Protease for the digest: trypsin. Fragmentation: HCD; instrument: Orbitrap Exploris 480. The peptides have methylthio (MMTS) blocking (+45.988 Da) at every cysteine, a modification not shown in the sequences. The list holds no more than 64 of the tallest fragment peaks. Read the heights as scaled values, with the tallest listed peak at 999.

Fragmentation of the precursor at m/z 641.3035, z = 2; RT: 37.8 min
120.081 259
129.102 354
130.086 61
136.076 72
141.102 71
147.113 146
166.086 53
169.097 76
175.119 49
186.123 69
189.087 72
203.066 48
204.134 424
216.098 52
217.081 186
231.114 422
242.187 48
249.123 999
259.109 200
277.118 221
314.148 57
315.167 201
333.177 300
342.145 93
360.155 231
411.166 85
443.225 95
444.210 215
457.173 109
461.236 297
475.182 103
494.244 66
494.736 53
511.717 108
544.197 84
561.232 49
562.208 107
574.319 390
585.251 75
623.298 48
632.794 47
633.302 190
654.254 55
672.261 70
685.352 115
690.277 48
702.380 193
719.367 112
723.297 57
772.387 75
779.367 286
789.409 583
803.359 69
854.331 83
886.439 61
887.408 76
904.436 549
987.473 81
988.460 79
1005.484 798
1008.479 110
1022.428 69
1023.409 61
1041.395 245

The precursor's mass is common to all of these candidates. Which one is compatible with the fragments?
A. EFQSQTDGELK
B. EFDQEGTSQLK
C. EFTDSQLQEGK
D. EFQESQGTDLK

EFTDSQLQEGK, labeled C. The b and y ions that match come to 3 for A, 3 for B, 10 for C and 3 for D.

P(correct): 99%
Peak labels: y_1 = 147.11, y_2 = 204.13, y_3 = 333.18, y_4 = 461.24, y_5 = 574.32, y_6 = 702.38, y_7 = 789.41, y_8 = 904.44, y_9 = 1005.48, b_2 = 277.12, y_1-H2O = 129.10, y_1-NH3 = 130.09, y_2-H2O = 186.12, y_3-H2O = 315.17, y_4-H2O = 443.23, y_4-NH3 = 444.21, y_6-NH3 = 685.35, y_7-NH3 = 772.39, y_8-NH3 = 887.41, y_9-H2O = 987.47, y_9-NH3 = 988.46, y_9-H2O++ = 494.24, y_9-NH3++ = 494.74, b_2-H2O = 259.11, b_3-H2O = 360.16, b_4-H2O = 475.18, b_5-H2O = 562.21, b_6-H2O = 690.28, b_7-H2O = 803.36, a_2 = 249.12, p-NH3++ = 632.79, internal TD-CO = 189.09, internal DS = 203.07, internal SQ = 216.10, internal TD = 217.08, immonium F = 120.08